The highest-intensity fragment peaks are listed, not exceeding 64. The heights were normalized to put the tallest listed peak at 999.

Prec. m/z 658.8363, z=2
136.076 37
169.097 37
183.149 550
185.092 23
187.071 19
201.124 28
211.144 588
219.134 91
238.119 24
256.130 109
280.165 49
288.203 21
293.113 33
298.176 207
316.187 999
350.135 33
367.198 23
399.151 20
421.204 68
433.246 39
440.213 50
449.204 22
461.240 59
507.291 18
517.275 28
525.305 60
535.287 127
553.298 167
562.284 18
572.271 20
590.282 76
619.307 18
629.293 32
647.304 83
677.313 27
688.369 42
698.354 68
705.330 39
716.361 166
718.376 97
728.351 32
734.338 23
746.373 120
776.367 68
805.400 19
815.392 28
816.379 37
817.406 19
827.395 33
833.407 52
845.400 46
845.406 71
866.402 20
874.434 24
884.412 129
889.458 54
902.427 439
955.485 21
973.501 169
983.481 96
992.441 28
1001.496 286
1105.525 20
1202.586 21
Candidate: PASPSLYEGVPLS
Conf.: strong, 90%
Mods: none | Matched intensity: 84% | Cleavages seen: 9 of 12 | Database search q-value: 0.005 | Measured neutral mass: 1315.658 Da | Order not shown by the fragments: P1-A2, P4-S5, L12-S13
Assigned peaks:
136.076 37 Y immonium
169.097 37 b2
183.149 550 int(PL-CO)
185.092 23 int(SP)
187.071 19 int(EG)
201.124 28 y2-H2O
211.144 588 int(PL)
219.134 91 y2
238.119 24 b3-H2O
256.130 109 b3
280.165 49 ?
288.203 21 ?
293.113 33 int(YE)
298.176 207 y3-H2O
316.187 999 y3
350.135 33 int(YEG)
367.198 23 ?
399.151 20 ?
421.204 68 ?
433.246 39 ?
440.213 50 b5
449.204 22 int(YEGV)
461.240 59 int(PSLY)
507.291 18 ?
517.275 28 ?
525.305 60 a6
535.287 127 b6-H2O
553.298 167 b6
562.284 18 ?
572.271 20 ?
590.282 76 int(PSLYE)
619.307 18 ?
629.293 32 ?
647.304 83 int(PSLYEG)
677.313 27 ?
688.369 42 a7
698.354 68 b7-H2O
705.330 39 ?
716.361 166 b7
718.376 97 ?
728.351 32 ?
734.338 23 ?
746.373 120 y7-H2O
776.367 68 ?
805.400 19 ?
815.392 28 ?
816.379 37 ?
817.406 19 a8
827.395 33 b8-H2O
833.407 52 ?
845.400 46 ?
845.406 71 b8
866.402 20 ?
874.434 24 a9
884.412 129 b9-H2O
889.458 54 ?
902.427 439 b9
955.485 21 ?
973.501 169 a10
983.481 96 b10-H2O
992.441 28 ?
1001.496 286 b10
1105.525 20 ?
1202.586 21 ?

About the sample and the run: Organisms in this study: Spodoptera frugiperda and Trichoplusia ni. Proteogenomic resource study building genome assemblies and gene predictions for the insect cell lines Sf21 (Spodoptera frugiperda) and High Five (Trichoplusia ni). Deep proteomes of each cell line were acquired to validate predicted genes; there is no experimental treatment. Sample conditions: strain: High Five; material: cells; extract: tryptic peptides, high pH reversed-phase prefractionated; method: MaxQuant Andromeda peak list, HCD FTMS. Cleaved with trypsin. Where isotope peaks gave a fragment's charge, it was converted to its singly charged m/z.